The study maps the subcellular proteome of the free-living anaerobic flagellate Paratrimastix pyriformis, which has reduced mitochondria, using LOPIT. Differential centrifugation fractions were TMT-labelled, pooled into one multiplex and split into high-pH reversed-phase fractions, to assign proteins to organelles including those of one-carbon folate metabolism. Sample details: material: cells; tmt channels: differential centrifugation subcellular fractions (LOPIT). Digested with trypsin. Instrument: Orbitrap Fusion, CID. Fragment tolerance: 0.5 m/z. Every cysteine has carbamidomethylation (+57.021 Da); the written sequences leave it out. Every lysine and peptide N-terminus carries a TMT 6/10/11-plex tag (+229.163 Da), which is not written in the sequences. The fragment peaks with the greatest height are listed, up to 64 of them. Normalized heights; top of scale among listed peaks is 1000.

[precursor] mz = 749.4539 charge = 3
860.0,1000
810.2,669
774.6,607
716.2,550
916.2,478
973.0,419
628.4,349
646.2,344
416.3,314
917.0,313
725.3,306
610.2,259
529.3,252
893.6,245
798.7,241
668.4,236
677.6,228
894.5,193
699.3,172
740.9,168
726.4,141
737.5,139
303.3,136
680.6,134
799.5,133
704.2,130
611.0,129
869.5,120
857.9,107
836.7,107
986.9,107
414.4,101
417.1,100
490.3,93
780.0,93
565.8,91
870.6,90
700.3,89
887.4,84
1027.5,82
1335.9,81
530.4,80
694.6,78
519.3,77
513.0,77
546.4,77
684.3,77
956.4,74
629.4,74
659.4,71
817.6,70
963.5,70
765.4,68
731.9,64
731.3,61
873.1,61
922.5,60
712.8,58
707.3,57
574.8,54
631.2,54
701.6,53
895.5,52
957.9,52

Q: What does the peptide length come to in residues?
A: Number of residues: 21.

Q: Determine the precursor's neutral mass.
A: M = (m/z − 1.00728) × 3 = 2245.340 Da.

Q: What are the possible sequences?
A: ALPTLPAPSAAASAVAVLLQR
Confidence: very high, 99%

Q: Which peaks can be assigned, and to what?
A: 303.3: y2; 414.4: b2; 416.3: y3; 417.1: y3 isotope; 529.3: y4; 530.4: y4 isotope; 565.8: b10-H2O++; 574.8: b10++; 610.2: b11++ or y5-H2O; 628.4: y5; 629.4: y5 isotope; 646.2: b12++; 668.4: y14-H2O++; 677.6: y14++; 680.6: b13-H2O++; 699.3: y6; 700.3: y6 isotope; 716.2: b14-H2O++; 725.3: b14++ or b5; 765.4: b15-H2O++; 774.6: b15++; 798.7: y7; 799.5: y7 isotope; 810.2: b16++; 869.5: y8; 893.6: b7; 916.2: b18++; 956.4: y9; 963.5: b19-H2O++; 973.0: b19++; 1027.5: y10 or b20-H2O++

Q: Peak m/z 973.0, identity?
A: At m/z 973.0 the ion is b19++, which denotes the first 19 residues (ALPTLPAPSAAASAVAVLL), charge 2+.

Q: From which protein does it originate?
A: Hect e3 ubiquitin (PAPYR_5611, A0ABQ8UHC6), residues 1195 to 1215.

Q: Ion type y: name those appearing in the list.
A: y2, y3, y4, y5, y6, y7, y8, y9 and y14.